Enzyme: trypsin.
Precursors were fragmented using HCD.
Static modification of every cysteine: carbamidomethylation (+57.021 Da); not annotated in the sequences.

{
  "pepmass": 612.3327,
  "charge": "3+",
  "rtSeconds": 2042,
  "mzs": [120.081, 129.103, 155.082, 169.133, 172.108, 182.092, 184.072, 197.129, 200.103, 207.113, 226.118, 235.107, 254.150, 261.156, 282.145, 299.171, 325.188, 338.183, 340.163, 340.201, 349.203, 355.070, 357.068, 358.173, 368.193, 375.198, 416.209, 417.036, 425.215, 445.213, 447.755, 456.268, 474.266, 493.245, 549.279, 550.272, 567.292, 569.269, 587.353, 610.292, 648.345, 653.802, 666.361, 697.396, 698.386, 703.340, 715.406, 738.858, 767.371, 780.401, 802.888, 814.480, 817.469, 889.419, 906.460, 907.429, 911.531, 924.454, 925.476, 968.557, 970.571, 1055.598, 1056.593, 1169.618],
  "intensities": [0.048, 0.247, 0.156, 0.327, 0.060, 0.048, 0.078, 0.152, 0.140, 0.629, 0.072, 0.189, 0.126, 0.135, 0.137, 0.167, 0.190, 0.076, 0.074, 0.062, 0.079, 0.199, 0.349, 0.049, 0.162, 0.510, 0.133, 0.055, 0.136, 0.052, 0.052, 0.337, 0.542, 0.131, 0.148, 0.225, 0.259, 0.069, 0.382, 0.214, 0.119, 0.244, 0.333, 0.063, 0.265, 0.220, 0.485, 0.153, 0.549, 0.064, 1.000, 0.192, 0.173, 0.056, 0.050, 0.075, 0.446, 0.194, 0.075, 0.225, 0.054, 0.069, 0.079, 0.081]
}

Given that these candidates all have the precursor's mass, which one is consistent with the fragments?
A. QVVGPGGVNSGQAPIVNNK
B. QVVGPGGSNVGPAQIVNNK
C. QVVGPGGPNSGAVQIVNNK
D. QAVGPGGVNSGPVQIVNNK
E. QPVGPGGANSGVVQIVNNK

Answer: D, QAVGPGGVNSGPVQIVNNK.

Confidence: high, 99%
Peak assignments:
129.103 y1-H2O
155.082 internal GP
169.133 internal PV-CO
172.108 a2
182.092 b2-H2O
197.129 internal PV
200.103 b2
254.150 internal VGP
261.156 y2
282.145 b3-NH3
299.171 b3
325.188 internal PVQ
338.183 b4-H2O
358.173 y3-NH3
375.198 y3
425.215 internal PGGVN
447.755 y8-NH3^2+
456.268 y8^2+
474.266 y4
493.245 b6-NH3
549.279 b7-H2O
567.292 b7
587.353 y5
648.345 b8-H2O
666.361 b8
698.386 y6-NH3
715.406 y6
780.401 b9
814.480 y7
907.429 b11-NH3
911.531 y8
924.454 b11
968.557 y9
1055.598 y10
1056.593 y10 isotope
1169.618 y11